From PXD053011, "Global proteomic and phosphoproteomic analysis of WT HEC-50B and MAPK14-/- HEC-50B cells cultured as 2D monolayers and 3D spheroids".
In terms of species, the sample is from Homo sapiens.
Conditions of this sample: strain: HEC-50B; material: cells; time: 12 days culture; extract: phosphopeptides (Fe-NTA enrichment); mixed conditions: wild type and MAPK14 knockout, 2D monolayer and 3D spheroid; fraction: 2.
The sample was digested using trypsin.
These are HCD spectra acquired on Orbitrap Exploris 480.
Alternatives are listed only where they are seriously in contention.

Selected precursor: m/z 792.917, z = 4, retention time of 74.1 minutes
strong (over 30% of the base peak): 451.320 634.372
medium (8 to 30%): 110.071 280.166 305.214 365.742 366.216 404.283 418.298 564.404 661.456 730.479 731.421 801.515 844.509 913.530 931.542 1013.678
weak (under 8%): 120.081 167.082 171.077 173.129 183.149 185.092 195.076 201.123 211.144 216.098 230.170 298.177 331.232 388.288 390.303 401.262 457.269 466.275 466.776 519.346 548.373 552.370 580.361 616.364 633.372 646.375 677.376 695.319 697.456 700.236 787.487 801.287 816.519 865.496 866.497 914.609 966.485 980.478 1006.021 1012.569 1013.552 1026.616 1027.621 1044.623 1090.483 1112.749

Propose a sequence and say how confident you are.
(tmtpro)-ITDPLSLNTC(cam)TDEGHVVLAS(ph)PLK(tmtpro)
Assignment confidence: almost certain

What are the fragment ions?
451.320: y1 +K(tmtpro)
564.404: y2 +L
661.456: y3 +P
331.232: y3^2
1012.569: y6 +LAS(ph)
418.298: b1 +(tmtpro)-I
519.346: b2 +T
634.372: b3 +D
731.421: b4 +P
844.509: b5 +L
931.542: b6 +S
1044.623: b7 +L
730.479: y4-H3PO4
365.742: y4-H3PO4^2
801.515: y5-H3PO4
401.262: y5-H3PO4^2
616.364: b3-H2O
913.530: b6-H2O
1026.616: b7-H2O
390.303: a1
816.519: a5
173.129: internal LS-CO
183.149: internal PL-CO
201.123: internal LS
211.144: internal PL
216.098: internal NT
280.166: internal PLS-H2O
298.177: internal PLS
110.071: immonium H
305.214: intact tag
1027.621: b7-H2O isotope

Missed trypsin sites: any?
No.

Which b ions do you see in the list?
b1, b2, b3, b4, b5, b6 and b7.

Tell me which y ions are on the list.
y1, y2, y3 and y6.